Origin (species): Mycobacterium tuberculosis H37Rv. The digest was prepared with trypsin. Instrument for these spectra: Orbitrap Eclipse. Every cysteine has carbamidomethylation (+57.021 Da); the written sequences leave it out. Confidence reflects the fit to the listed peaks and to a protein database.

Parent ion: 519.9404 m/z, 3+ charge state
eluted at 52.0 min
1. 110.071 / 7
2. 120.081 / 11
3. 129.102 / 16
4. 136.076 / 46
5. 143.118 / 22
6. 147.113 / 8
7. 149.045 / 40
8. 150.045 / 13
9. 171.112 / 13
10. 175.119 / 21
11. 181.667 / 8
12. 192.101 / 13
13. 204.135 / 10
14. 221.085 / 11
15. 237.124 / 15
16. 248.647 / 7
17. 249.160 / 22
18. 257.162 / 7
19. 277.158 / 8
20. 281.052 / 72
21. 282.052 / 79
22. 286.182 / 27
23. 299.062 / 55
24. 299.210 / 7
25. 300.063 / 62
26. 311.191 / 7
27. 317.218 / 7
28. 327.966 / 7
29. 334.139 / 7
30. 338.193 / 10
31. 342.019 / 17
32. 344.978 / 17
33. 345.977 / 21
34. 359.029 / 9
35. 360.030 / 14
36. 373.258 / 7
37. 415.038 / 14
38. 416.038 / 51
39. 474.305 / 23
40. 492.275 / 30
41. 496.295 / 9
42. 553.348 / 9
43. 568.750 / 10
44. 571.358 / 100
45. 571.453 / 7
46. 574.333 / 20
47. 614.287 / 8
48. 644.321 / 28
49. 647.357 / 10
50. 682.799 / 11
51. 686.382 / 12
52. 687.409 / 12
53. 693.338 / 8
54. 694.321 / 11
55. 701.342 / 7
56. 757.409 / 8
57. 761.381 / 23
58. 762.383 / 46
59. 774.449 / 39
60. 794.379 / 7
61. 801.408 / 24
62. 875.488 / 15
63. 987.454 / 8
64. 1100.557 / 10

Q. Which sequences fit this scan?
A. KVAAGCGLDDPTVVR
ID confidence: 99%
Other possibilities: none

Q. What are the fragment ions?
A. y5 (571.358), b7 (644.321), y5²⁺ (286.182), y7 (801.408), y4 (474.305), y1 (175.119), y6 (686.382), y5-H2O (553.348), b8 (757.409), b10 (987.454), y3 (373.258), b3 (299.210), y2-NH3 (257.162)

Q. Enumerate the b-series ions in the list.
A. b3, b7, b8 and b10.

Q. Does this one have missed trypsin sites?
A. missed=1; after K1.

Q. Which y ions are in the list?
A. y1, y3, y4, y5, y6 and y7.

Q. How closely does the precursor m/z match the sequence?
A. The theoretical value, m/z 519.9400, yields a relative error of +0.8 ppm.